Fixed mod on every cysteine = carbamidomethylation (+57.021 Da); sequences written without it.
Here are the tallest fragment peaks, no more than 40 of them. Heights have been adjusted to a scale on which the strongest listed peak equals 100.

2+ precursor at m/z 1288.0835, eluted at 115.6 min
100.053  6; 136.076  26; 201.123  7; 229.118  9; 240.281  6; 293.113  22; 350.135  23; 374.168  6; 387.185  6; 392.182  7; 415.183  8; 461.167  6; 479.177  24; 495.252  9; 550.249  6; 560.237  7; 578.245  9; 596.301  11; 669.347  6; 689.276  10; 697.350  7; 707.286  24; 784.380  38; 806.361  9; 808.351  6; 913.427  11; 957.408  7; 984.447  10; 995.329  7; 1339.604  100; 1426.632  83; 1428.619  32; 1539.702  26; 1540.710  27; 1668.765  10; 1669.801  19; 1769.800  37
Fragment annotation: none made
Top candidate: not identified

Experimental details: Proteins were cut into peptides with trypsin. Instrument used: Q Exactive.